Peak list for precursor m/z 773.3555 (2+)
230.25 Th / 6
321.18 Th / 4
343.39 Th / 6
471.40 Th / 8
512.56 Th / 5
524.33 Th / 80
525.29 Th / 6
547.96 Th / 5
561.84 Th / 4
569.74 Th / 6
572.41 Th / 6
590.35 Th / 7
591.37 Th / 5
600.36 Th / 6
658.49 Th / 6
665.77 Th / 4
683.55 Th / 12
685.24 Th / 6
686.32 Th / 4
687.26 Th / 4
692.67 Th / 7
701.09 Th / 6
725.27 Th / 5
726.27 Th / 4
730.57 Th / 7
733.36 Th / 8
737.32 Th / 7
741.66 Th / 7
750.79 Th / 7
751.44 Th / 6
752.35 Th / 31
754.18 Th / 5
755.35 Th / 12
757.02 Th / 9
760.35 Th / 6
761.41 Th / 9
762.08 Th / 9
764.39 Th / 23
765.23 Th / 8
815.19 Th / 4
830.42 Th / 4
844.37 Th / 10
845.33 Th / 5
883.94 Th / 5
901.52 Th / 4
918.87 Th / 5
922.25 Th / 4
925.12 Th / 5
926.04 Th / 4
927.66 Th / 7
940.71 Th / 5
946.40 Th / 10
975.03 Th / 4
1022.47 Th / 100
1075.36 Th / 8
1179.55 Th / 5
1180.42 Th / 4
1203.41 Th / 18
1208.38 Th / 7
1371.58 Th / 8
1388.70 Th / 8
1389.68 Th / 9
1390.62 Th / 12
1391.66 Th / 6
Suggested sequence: (+229.16)-IQETC(+45.99)GDWYR [99%]
Molecular formula: C64[13C]4H101N16[15N]O20S2 | Monoisotopic mass: 1544.6955 Da | Error: +0.6 ppm | Share of listed intensity explained: 47% | Cleavages seen: 5 of 9 | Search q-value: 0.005 | Organism: Homo sapiens
Assigned peaks: 321.18 y2-17, 343.39 b1, 471.40 b2, 524.33 y3, 525.29 y3 isotope, 572.41 a3, 600.36 b3, 683.55 b4-18, 764.39 p-18^2+, 946.40 y7, 1022.47 b7, 1075.36 y8, 1203.41 y9, 1371.58 b9

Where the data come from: The sample comes from Homo sapiens. The proteins had been digested by trypsin. Tandem mass spectra were obtained on Orbitrap Fusion Lumos by means of CID fragmentation. The fragment scans are low resolution (about ±0.5 m/z).